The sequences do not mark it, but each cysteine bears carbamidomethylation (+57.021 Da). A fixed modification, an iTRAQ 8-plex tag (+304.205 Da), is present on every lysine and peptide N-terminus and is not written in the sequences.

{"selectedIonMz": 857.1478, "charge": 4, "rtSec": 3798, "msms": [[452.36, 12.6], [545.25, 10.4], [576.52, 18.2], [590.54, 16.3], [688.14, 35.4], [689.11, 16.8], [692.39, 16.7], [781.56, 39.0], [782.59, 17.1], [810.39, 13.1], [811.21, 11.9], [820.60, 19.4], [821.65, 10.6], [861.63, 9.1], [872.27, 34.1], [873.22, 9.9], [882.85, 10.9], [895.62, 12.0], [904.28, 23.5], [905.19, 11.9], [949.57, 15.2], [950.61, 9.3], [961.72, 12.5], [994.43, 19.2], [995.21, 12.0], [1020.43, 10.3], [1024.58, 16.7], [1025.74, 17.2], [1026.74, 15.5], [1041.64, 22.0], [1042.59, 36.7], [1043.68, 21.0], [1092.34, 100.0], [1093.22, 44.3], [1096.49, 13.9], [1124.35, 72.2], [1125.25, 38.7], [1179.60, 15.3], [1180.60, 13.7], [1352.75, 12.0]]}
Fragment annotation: {"y4+": 545.25, "y5+ +F": 692.39, "y6+ +Q": 820.60, "y7+ +E": 949.57, "y8+ +F": 1096.49, "y11+ +AAN": 1352.75, "y15++": 904.28, "y16++ +D": 961.72, "y19++ +PVE": 1124.35, "b1+ +F": 452.36, "b4+ +TLD": 781.56, "b6+ +CT": 1042.59, "b7+ +H": 1179.60, "b7++": 590.54, "b13++": 895.62, "b6-H2O+": 1024.58, "b4+ iso1": 782.59, "y6+ iso1": 821.65, "y7+ iso1": 950.61, "b6+ iso1": 1043.68, "b7+ iso1": 1180.60}
Sequence: FTLDCTHPVEDGIM[+15.9949]DAANFEQFLQER, carrying a sodium ion in place of a proton (+21.982 Da) at an undetermined site [90%]
Observed mass: 3424.562 Da

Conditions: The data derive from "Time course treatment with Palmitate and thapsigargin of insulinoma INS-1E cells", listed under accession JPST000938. The sample was taken from Rattus rattus. Proteolysis: trypsin. Fragmentation by CID; spectra measured on LTQ Orbitrap Velos. Fragments were measured at unit resolution, so match them within 0.5 m/z.